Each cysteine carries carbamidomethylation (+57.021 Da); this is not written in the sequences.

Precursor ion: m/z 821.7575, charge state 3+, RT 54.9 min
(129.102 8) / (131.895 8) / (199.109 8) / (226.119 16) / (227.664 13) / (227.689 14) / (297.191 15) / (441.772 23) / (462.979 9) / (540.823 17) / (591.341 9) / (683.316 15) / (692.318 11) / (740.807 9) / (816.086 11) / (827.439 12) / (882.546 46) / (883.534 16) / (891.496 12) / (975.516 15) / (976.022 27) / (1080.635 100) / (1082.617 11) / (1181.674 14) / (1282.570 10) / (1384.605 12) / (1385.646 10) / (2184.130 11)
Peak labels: 1080.635 (y10), 882.546 (y8), 976.022 (y19++ M+1), 441.772 (y8++), 540.823 (y10++), 226.119 (internal-PQ), 975.516 (y19++), 683.316 (b15-H2O++), 297.191 (internal-PAK), 1181.674 (y11), 891.496 (y17++), 827.439 (y16++), 816.086 (parent-NH3+++), 692.318 (b15++), 1282.570 (b14), 591.341 (y11++), 199.109 (internal-TP)
First choice: GSSGPQPAKPCSGATPTPLLLVGDR
Confidence: good, 90%
Next best: none close
Elemental formula: C105H175N31O35S; Theoretical neutral mass: 2462.2588 Da; Precursor error: -3.3 ppm; Share of listed intensity explained: 75%; Cleavages seen: 6 of 24; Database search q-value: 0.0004; Protein match: MICAL-like protein 1 (MICALL1, Q8N3F8); Position in protein: 587-611; Organism: Homo sapiens

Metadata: Derived from Homo sapiens. Conditions of this sample: material: colon biopsy tissue; clinical group: severe ulcerative colitis; treatment: none (no infliximab history). Peptides were generated by digestion with trypsin. The instrument in this experiment was Orbitrap Exploris 480; ions were fragmented by HCD.